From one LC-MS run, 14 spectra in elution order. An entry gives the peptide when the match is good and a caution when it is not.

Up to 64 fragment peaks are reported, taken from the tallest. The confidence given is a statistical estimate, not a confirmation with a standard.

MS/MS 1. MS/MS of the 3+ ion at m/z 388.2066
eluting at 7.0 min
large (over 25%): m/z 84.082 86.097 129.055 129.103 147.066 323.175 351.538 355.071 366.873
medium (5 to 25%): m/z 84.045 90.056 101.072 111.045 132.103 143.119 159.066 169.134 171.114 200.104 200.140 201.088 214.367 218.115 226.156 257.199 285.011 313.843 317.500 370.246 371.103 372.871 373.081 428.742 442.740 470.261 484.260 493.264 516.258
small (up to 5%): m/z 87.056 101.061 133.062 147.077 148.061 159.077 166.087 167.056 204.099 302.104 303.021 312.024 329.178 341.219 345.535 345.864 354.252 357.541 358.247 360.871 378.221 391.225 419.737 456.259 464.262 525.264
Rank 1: none found
Neutral mass: 1161.598 Da

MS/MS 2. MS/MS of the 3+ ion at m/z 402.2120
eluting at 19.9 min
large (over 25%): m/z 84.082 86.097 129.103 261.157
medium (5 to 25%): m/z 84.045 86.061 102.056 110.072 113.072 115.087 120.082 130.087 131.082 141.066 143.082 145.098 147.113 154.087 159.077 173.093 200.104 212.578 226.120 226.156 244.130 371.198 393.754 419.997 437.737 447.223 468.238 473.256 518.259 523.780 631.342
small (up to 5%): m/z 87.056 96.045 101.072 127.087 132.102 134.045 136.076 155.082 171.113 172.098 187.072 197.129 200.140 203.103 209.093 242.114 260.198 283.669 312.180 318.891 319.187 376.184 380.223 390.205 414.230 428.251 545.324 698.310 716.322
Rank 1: GTTADKIAADNK, near certain, 99%
Monoisotopic mass: 1203.6095 Da
Neutral mass: 1203.614 Da
Assigned peaks:
84.082  imm K-NH3
86.097  imm L/I
87.056  imm N
129.103  y1-H2O
130.087  y1-NH3
131.082  y2 2+
141.066  b2-H2O
147.113  y1
159.077  b2
242.114  b3-H2O
244.130  y2-NH3
261.157  y2
371.198  b8-NH3 2+
376.184  y3
380.223  y7 2+
428.251  ADKI internal
437.737  y8 2+
447.223  y4
473.256  y9 2+
518.259  y5
523.780  y10 2+
631.342  y6

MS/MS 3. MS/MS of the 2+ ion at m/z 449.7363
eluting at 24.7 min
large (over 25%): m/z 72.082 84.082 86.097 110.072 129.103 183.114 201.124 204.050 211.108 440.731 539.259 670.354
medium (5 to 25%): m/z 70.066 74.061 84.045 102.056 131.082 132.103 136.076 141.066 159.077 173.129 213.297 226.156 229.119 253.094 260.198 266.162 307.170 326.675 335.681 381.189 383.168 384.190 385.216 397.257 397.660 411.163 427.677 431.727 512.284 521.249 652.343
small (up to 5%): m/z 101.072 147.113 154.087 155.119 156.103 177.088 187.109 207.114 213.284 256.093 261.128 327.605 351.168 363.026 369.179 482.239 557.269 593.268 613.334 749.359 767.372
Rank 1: EVGTDHKL, near certain, 99%
Monoisotopic mass: 897.4556 Da
Neutral mass: 897.458 Da
Assigned peaks:
72.082  imm V
74.061  imm T
84.045  imm E-H2O
84.082  imm K-NH3
86.097  imm L/I
102.056  a1
110.072  imm H
131.082  GT-CO internal
132.103  y1
141.066  GT-H2O internal
159.077  GT internal
201.124  a2
211.108  b2-H2O
229.119  b2
253.094  DH internal
260.198  y2
266.162  HK internal
307.170  y5 2+
326.675  y6-H2O 2+
335.681  y6 2+
369.179  b4-H2O
381.189  DHK internal
384.190  b7 2+
385.216  y7 2+
397.257  y3
411.163  GTDH internal
440.731  precursor-H2O 2+
482.239  TDHK internal
512.284  y4
613.334  y5
652.343  y6-H2O
670.354  y6
749.359  b7-H2O
767.372  b7

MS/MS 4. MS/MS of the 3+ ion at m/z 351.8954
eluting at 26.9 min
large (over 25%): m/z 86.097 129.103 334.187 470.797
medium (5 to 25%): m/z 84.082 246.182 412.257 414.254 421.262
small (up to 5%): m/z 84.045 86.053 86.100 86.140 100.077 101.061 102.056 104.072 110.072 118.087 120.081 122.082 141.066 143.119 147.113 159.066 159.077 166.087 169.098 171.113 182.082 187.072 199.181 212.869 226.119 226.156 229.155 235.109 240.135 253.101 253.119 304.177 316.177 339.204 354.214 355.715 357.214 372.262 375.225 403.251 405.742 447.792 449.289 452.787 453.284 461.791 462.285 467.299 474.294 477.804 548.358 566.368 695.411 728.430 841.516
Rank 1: unidentified
Neutral mass: 1052.664 Da

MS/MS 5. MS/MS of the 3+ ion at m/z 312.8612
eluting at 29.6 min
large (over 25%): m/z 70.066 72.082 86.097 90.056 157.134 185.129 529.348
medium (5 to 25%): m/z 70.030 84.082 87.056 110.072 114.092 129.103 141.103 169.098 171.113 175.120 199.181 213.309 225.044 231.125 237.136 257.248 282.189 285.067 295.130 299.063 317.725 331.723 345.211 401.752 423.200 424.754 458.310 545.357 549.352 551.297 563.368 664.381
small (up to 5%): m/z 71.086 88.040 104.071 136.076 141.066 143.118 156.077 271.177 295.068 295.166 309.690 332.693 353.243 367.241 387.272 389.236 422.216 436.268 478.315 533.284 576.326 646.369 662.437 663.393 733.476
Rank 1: no confident match
Neutral mass: 935.562 Da

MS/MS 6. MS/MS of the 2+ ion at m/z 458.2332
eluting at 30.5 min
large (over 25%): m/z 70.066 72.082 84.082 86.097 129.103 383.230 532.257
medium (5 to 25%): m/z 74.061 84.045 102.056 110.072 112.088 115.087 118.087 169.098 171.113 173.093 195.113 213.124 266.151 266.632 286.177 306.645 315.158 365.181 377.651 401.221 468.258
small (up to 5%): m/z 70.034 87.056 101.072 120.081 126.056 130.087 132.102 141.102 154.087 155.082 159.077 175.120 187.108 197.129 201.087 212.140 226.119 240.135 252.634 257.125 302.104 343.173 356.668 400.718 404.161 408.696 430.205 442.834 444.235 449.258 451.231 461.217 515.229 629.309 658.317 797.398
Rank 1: KESMGPPGL, toss-up, 50%
Neutral mass: 914.452 Da
Assigned peaks:
70.066  imm P
84.045  imm E-H2O
84.082  imm K-NH3
86.097  imm L/I
102.056  imm E
132.102  y1
171.113  y2-H2O
240.135  b2-H2O
286.177  y3
306.645  b6-H2O 2+
383.230  y4
515.229  b5-H2O
658.317  y7

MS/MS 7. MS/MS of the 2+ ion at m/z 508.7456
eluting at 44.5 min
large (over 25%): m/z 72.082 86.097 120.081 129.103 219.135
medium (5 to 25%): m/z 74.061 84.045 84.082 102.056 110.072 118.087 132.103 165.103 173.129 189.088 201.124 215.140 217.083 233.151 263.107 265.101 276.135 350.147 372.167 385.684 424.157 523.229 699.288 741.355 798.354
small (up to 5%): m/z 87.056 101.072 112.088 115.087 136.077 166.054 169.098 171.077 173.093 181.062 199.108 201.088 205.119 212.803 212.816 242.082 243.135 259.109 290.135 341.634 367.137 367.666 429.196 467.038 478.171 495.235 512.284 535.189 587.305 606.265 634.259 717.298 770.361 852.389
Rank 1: FQDNHGVTV, very likely, 90%
Monoisotopic mass: 1015.4723 Da
Neutral mass: 1015.477 Da
Assigned peaks:
72.082  imm V
74.061  imm T
84.045  imm Q-NH3
87.056  imm N
101.072  imm Q
110.072  imm H
118.087  y1
120.081  imm F
201.124  y2-H2O
219.135  y2
259.109  b2-NH3
276.135  b2
341.634  b6-NH3 2+
350.147  b6 2+
367.137  DNH internal
424.157  DNHG internal
512.284  y5
699.288  b6
741.355  y7
770.361  a7
798.354  b7
852.389  y8-NH3

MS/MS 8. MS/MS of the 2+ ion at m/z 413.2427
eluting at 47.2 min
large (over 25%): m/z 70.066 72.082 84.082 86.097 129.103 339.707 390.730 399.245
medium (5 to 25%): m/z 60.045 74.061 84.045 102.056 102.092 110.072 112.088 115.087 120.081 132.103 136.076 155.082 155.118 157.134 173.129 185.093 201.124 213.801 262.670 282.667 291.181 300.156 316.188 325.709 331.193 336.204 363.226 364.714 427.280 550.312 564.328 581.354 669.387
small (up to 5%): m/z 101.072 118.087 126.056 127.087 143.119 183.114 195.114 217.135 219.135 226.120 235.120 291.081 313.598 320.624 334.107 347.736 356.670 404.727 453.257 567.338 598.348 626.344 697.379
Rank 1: none found
Neutral mass: 824.471 Da

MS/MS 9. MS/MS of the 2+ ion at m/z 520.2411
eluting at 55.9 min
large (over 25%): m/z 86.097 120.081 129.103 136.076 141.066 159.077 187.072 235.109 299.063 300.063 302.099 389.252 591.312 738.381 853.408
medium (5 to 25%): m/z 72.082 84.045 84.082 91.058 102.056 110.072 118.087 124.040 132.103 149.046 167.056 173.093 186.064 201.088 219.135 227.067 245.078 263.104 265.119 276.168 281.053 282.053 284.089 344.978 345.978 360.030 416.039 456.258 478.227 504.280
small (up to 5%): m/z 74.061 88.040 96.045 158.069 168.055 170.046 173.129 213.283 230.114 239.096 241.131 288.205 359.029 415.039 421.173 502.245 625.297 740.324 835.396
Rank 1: not identified
Neutral mass: 1038.468 Da

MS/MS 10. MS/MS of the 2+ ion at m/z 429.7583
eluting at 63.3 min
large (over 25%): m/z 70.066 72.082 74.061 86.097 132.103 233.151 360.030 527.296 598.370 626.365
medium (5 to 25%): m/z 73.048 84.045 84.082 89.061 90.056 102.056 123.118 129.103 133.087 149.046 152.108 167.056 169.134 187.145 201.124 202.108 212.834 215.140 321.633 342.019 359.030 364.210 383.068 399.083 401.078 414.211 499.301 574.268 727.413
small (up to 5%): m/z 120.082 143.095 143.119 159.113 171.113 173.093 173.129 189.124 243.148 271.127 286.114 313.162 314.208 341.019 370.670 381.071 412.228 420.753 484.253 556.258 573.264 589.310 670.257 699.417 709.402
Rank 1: unidentified
Neutral mass: 857.502 Da

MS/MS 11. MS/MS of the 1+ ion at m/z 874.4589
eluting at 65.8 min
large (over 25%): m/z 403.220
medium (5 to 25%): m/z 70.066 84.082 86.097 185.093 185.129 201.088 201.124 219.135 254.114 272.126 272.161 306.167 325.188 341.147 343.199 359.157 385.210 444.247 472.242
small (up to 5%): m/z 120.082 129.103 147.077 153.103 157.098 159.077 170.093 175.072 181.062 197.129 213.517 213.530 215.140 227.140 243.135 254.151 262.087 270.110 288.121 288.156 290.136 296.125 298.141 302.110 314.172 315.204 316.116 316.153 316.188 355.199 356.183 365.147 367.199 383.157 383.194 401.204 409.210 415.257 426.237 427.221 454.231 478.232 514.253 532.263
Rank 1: SAIAEPSSL, near certain, 98%
Monoisotopic mass: 873.4444 Da
Neutral mass: 873.452 Da
Assigned peaks:
70.066  imm P
86.097  imm L/I
147.077  SS-CO internal
157.098  PS-CO internal
159.077  b2
175.072  SS internal
185.093  PS internal
185.129  AI internal
201.088  AE internal
201.124  y2-H2O
219.135  y2
254.114  PSS-H2O internal
272.126  PSS internal
272.161  b3
288.156  y3-H2O
298.141  AEP internal
306.167  y3
314.172  IAE internal
315.204  a4
325.188  b4-H2O
343.199  b4
385.210  y4-H2O
403.220  y4
444.247  a5
454.231  b5-H2O
472.242  b5
514.253  y5-H2O
532.263  y5

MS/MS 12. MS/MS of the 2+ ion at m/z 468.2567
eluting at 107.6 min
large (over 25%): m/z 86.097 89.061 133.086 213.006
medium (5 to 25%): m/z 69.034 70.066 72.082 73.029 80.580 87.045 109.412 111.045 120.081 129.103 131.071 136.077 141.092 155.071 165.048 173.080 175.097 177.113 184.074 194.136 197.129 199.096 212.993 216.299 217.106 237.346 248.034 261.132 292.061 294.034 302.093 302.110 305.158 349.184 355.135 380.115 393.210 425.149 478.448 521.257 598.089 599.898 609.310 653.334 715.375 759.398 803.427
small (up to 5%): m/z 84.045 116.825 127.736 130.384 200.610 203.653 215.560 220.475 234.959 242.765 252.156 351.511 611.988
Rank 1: unidentified
Neutral mass: 934.499 Da

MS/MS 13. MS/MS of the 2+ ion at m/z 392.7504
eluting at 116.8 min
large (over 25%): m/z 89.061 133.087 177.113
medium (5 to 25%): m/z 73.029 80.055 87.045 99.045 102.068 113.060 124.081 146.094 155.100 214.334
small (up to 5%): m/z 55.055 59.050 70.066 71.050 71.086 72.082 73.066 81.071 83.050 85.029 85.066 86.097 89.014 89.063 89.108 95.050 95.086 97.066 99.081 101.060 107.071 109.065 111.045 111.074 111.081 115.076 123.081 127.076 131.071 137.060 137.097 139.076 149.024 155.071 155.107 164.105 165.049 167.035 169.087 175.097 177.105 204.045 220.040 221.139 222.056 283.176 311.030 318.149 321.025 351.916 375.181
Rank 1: unidentified
Neutral mass: 783.486 Da

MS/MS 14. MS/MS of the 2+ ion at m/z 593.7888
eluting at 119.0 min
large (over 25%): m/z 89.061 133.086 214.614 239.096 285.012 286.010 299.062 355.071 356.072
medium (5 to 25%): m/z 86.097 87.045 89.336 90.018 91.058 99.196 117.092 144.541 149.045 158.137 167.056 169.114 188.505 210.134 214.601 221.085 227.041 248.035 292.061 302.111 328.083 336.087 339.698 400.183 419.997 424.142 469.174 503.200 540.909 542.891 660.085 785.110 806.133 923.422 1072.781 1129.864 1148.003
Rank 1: unidentified
Neutral mass: 1185.563 Da

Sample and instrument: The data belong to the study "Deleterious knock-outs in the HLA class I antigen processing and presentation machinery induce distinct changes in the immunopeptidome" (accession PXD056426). Species: Homo sapiens. Sample preparation did not include digestion with a protease. These are HCD spectra acquired on Q Exactive HF.